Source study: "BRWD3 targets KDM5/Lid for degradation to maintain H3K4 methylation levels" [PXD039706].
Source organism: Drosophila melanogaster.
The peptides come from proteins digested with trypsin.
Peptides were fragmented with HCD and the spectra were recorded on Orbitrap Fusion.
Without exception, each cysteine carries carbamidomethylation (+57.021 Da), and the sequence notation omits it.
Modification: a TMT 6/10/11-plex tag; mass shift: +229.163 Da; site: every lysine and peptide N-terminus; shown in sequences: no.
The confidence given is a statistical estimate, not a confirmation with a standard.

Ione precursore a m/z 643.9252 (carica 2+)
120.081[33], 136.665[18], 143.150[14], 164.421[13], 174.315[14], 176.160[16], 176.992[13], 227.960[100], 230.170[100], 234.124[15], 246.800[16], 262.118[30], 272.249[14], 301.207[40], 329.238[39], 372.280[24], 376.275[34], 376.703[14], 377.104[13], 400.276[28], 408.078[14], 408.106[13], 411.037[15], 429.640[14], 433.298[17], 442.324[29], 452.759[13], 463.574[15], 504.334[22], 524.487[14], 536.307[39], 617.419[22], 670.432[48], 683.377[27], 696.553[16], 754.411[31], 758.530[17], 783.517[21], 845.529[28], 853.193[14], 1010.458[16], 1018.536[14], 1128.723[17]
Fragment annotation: 376.275 y1 +K, 433.298 y2 +G, 504.334 y3 +A, 617.419 y4 +I, 845.529 y6 +VE, 329.238 b1 +V, 442.324 b2 +I, 670.432 b4 +VE, 783.517 b5 +I, 230.170 tag ion
Proposed peptide: VIVEIAGK (99%)
Modifications: only the fixed ones | Molecular formula: C54[13C]8H109N11[15N]2O15 | Monoisotopic mass: 1285.8375 Da | Backbone bonds with an ion: 6 of 7 | Protein match: Large ribosomal subunit protein uL16m (mRpL16, O46082) | Measured neutral mass: 1285.836 Da | Residues whose order the peaks leave open: V3-E4